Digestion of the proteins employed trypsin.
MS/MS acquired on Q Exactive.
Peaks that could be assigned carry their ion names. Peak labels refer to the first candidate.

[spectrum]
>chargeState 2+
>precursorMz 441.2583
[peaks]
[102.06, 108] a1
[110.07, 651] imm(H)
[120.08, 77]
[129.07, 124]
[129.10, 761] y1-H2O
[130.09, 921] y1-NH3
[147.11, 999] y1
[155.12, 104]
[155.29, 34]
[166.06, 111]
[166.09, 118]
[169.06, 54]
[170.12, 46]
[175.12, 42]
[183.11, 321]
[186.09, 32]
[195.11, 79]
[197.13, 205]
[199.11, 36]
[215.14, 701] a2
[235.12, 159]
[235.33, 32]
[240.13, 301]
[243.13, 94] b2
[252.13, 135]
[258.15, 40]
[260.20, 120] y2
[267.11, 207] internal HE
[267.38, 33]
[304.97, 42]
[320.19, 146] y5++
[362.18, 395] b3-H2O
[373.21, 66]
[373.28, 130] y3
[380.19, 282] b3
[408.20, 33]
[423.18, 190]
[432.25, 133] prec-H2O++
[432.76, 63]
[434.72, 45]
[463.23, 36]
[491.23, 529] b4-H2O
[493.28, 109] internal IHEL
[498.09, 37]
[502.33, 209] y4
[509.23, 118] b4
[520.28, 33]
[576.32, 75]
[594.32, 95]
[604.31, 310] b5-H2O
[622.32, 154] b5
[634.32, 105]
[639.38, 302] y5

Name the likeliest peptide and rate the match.
EIHELIK
Assignment confidence: 0.99
Also possible: none in contention

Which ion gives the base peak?
You are looking at y1 at m/z 147.11, which corresponds to the last residue (K), charge 1+.